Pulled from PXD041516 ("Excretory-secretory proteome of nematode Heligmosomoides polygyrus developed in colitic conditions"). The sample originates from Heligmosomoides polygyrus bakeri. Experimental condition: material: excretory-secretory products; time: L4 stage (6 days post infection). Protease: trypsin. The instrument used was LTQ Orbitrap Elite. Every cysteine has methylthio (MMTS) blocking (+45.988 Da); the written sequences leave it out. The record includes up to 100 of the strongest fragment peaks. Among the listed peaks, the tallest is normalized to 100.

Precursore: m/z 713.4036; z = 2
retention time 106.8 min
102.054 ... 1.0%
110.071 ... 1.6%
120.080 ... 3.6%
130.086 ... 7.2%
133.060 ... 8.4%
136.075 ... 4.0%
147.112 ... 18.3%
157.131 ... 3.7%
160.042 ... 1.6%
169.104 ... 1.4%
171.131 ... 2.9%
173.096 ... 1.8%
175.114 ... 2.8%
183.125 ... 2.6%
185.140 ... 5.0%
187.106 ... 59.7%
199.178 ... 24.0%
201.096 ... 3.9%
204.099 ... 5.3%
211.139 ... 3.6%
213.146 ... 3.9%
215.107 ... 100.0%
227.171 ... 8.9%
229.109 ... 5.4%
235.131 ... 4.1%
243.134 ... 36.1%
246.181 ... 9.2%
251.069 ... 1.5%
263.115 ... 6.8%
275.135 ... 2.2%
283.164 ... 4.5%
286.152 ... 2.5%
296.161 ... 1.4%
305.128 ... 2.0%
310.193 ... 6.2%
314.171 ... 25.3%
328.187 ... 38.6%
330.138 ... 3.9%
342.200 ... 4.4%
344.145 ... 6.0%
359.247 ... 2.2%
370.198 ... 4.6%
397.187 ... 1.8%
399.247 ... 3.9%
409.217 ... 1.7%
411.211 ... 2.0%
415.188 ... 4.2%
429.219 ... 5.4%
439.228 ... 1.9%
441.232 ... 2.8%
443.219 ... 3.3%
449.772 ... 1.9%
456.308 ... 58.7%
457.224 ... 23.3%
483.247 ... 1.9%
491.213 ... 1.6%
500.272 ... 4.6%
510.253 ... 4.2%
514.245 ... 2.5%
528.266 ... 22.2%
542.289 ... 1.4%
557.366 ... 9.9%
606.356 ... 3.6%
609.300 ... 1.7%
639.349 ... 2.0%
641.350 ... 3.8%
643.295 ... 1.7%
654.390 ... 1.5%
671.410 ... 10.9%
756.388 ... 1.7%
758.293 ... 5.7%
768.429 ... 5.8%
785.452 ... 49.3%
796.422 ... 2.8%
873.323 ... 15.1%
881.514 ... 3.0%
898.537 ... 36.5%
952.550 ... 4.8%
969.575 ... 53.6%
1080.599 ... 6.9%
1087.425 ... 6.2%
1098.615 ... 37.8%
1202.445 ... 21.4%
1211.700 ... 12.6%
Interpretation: DVLEAINNTPLVK
Est. probability: 99%
Modified residues: none
Theoretical neutral mass: 1424.7875 Da
Precursor mass error: +3.6 ppm
Share of listed intensity explained: 56%
Cleavages seen: 9 of 12
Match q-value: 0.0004
Protein: cystathionine beta-synthase (HPBE_LOCUS9388, A0A3P7YT43)
Protein positions: 117-129
Organism: Heligmosomoides polygyrus
Measured neutral mass: 1424.793 Da
Order not fixed by the main ion series: D1-V2, T9-L11
Annotated peaks: 102.054 = E immonium; 130.086 = y1-NH3; 147.112 = y1; 187.106 = a2; 243.134 = int(LE); 246.181 = y2; 296.161 = int(LEA-H2O); 314.171 = int(LEA); 328.187 = b3; 342.200 = int(VLE); 449.772 = y8²⁺; 457.224 = b4; 500.272 = a5; 510.253 = b5-H2O; 528.266 = b5; 557.366 = y5; 606.356 = y11²⁺; 641.350 = b6; 671.410 = y6; 768.429 = y7-NH3; 785.452 = y7; 881.514 = y8-NH3; 898.537 = y8; 952.550 = y9-NH3; 969.575 = y9; 1080.599 = y10-H2O; 1098.615 = y10; 1211.700 = y11